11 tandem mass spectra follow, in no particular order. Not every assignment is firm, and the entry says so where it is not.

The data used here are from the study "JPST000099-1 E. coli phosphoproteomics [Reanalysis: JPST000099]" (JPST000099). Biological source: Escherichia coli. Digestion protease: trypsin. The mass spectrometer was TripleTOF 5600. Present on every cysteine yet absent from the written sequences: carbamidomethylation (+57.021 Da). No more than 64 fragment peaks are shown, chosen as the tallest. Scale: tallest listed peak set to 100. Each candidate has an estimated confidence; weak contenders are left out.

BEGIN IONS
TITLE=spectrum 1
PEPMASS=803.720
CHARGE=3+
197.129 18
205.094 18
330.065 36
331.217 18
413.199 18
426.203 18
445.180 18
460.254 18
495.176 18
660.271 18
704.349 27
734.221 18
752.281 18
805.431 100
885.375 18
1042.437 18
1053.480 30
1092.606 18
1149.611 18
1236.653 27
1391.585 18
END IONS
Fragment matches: {"y4": 460.254, "y7 +TMI": 805.431, "y11": 1149.611, "b4": 445.180, "b10-H2O": 1042.437}
Leading candidate: NGLCVDENGTLSGSSLTMIEGVR
Probability: 60%

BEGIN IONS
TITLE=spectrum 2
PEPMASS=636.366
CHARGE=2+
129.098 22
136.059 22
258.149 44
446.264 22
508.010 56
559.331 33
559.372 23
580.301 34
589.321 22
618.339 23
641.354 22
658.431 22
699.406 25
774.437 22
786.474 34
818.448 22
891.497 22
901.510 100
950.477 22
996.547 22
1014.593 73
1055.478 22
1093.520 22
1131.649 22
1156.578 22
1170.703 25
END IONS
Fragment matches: {"y4": 446.264, "y6 +VL": 658.431, "y7 +Q": 786.474, "y8 +D": 901.510, "y9 +L": 1014.593, "y11 +GV": 1170.703, "b3 +TGV": 258.149}
Leading candidate: TGVLDQVLDALK
Probability: 90%
Calculated monoisotopic mass: 1270.7133 Da
Explained intensity: 40%
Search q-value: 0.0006

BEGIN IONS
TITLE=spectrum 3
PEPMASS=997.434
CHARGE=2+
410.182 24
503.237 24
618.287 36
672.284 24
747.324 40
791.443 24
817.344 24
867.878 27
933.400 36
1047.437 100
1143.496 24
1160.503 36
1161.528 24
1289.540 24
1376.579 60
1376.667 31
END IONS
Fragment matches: {"y6": 747.324, "y8 +DA": 933.400, "y9 +N": 1047.437, "y10 +L": 1160.503, "y11 +E": 1289.540, "b6": 618.287, "b13": 1376.579, "y10-NH3": 1143.496, "y16-NH3^2+": 867.878, "b8-NH3": 817.344}
Leading candidate: EIGNGFSELNDAEDQAER
Probability: 90%
Calculated monoisotopic mass: 1992.8661 Da
Explained intensity: 73%
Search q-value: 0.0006

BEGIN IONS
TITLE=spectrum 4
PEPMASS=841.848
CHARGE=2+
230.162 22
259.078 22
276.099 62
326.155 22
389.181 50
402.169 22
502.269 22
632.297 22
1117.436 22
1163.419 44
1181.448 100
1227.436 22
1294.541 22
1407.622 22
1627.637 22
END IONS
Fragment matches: {"y10": 1181.448, "y11 +I": 1294.541, "y12 +L": 1407.622, "b2 +M[Oxidation]Q": 276.099, "b3 +L": 389.181, "b4 +I": 502.269, "y10-CH4SO": 1117.436, "y10-H2O": 1163.419, "b2-NH3": 259.078}
Leading candidate: M[Oxidation]QLIGGTWY[Phospho]GGEM[Oxidation]K
Probability: 55%

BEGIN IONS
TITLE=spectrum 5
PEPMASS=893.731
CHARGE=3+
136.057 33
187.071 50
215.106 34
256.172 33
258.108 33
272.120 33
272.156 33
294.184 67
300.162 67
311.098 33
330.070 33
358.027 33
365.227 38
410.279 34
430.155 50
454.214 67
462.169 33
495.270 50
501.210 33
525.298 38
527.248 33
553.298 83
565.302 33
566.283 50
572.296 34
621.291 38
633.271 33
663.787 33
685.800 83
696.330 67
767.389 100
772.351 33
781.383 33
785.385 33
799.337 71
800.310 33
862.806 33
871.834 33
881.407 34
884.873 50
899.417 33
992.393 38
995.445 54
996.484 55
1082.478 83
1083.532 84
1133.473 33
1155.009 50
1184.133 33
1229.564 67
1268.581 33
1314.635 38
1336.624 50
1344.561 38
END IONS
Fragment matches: {"y2 +FK": 294.184, "y5 +AEA": 565.302, "y6 +M": 696.330, "y7 +A": 767.389, "y8 +N": 881.407, "y9 +N": 995.445, "y10 +S": 1082.478, "y11 +F": 1229.564, "y20^2+": 1155.009, "b2 +DA": 187.071, "b11^2+": 633.271, "b14^2+ +ANF": 799.337, "y12-NH3^2+": 663.787, "y16-H2O^2+": 884.873, "b6-H3PO4": 553.298, "b10-NH3": 1133.473, "a3": 272.156, "int. EDAN": 430.155}
Leading candidate: DAIAT[Phospho]VNKQEDANFSNNAMAEAFK
Probability: 98%
Calculated monoisotopic mass: 2678.1684 Da
Explained intensity: 40%
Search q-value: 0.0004

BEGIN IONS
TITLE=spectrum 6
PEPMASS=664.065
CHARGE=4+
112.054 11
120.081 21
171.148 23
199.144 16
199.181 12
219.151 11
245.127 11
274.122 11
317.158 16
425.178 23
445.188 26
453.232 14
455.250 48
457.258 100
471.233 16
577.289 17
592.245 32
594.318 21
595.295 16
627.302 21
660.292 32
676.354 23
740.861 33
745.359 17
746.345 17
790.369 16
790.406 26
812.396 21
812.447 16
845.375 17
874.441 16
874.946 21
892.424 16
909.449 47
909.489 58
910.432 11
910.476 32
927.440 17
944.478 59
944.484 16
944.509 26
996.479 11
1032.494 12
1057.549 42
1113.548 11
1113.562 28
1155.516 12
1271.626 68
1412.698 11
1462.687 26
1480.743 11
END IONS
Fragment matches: {"y4": 457.258, "y5 +H": 594.318, "y8 +PFA": 909.489, "y8^2+": 455.250, "y10 +GF": 1113.562, "y12 +GT": 1271.626, "b2 +VV": 199.144, "b6": 676.354, "b7 +N": 790.406, "b9 +PG": 944.478, "b10 +L": 1057.549, "y5-NH3": 577.289, "y12-H2O^2+": 627.302, "y14-NH3": 1412.698, "b9-NH3": 927.440, "a2": 171.148, "int. CGIN": 445.188, "F immonium": 120.081}
Leading candidate: VVFCGINPGLS[Phospho]SAGTGFPFAHPANR
Probability: 60%
Other possibilities: VVFCGINPGLSS[Phospho]AGTGFPFAHPANR - 25%

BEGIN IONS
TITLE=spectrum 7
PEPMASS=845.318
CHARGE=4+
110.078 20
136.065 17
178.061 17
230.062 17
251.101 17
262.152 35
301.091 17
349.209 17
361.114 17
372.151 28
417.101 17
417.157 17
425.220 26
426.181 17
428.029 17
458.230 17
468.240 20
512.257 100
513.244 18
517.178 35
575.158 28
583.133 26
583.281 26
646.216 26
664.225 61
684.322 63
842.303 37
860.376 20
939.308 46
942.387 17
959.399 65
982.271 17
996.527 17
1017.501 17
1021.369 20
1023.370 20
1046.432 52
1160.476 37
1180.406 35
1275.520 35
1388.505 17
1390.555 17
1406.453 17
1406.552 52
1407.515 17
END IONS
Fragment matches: {"y2 +SR": 262.152, "y3 +Y": 425.220, "y4 +S": 512.257, "y5 +A": 583.281, "y6 +T": 684.322, "y8 +DC": 959.399, "y9 +S": 1046.432, "y10 +N": 1160.476, "y11 +D": 1275.520, "y12 +M": 1406.552, "b6": 664.225, "b10": 1180.406, "y8-NH3": 942.387, "y12-H2O": 1388.505, "b2-H2O": 230.062, "b3-H2O": 301.091, "b6-H2O": 646.216, "int. CCM[Oxidation]D": 583.133}
Leading candidate: CSADETPVCCCM[Oxidation]DVGTIMDNSDCTASYSR
Probability: 80%
Other possibilities: CSADETPVCCCMDVGTIM[Oxidation]DNSDCTASYSR - 5%

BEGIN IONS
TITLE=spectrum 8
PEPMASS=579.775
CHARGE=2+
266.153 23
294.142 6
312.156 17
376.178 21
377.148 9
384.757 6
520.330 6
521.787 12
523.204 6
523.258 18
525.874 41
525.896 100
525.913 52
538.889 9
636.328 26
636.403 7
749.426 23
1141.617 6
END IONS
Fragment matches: {"y3 +NDK": 376.178, "y4 +F": 523.258, "y5 +L": 636.328, "y6 +L": 749.426, "b3-H3PO4": 312.156, "int. FND": 377.148}
Leading candidate: [Acetyl]-SS[Phospho]LLLFNDK
Probability: 55%
Other possibilities: [Acetyl]-S[Phospho]SLLLFNDK - 45%

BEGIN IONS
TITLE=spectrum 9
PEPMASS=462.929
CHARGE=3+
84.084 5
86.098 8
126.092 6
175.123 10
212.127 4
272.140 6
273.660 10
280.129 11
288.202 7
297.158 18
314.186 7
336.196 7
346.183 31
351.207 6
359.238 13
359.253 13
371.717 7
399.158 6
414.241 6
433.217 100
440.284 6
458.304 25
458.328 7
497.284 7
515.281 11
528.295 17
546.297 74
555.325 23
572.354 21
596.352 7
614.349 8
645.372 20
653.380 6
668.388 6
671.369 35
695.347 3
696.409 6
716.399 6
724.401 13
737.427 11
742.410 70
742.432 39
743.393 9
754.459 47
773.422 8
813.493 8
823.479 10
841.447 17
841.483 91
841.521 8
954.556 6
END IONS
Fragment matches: {"y3 +GNR": 346.183, "y4 +S": 433.217, "y5 +L": 546.297, "y6 +V": 645.372, "y7 +A": 716.399, "y8 +G": 773.422, "b4": 414.241, "b5 +T": 515.281, "b6 +V": 614.349, "b7 +G": 671.369, "b7^2+": 336.196, "b8 +A": 742.410, "b9 +V": 841.483, "b10 +L": 954.556, "y2-NH3": 272.140, "y5-H2O": 528.295, "y6-H2O^2+": 314.186, "b6-H2O": 596.352, "b8-H2O": 724.401, "b9-H2O": 823.479, "L/I immonium": 86.098}
Leading candidate: KGDLTVGAVLSGNR
Probability: 99%
Calculated monoisotopic mass: 1385.7627 Da
Explained intensity: 60%
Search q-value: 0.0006

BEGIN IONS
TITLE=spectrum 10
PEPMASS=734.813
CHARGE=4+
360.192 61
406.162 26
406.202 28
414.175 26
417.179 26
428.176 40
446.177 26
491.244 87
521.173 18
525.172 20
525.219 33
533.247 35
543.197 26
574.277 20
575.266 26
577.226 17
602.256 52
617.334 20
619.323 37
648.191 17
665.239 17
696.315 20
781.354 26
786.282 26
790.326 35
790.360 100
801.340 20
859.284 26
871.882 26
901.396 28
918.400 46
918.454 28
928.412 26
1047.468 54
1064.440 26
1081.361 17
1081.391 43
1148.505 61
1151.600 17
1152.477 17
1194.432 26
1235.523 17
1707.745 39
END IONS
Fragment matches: {"y3 +ANR": 360.192, "y4 +M": 491.244, "y7 +GNQ": 790.360, "y9 +EQ": 1047.468, "y10 +T": 1148.505, "y15^2+": 871.882, "y16^2+ +I": 928.412, "b10": 1081.391, "y8-NH3": 901.396, "y14-H2O^2+": 781.354, "b6-H2O": 543.197, "int. WTE": 417.179}
Leading candidate: DDGTTASSCWIYTGSWTEQGNQMANR
Probability: 90%
Calculated monoisotopic mass: 2935.2137 Da
Explained intensity: 41%
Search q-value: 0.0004

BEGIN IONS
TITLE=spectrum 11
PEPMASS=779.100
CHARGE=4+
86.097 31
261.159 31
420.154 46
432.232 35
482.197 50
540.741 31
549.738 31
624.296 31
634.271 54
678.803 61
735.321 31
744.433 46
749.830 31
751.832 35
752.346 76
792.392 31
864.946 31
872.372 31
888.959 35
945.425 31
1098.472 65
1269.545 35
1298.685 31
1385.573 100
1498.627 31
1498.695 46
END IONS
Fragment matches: {"y7": 735.321, "y8 +H": 872.372, "y10 +PE": 1098.472, "y10^2+": 549.738, "y13^2+ +FAW": 751.832, "b13": 1385.573, "b14 +L": 1498.627, "y10-H2O^2+": 540.741, "y11-NH3^2+": 634.271, "b7-NH3": 624.296, "int. IF": 261.159, "L/I immonium": 86.097}
Leading candidate: LGGGELNFSS[Phospho]DIDLIFAWPEHGCTQGGR
Probability: 35%
Other possibilities: LGGGELNFS[Phospho]SDIDLIFAWPEHGCTQGGR - 25%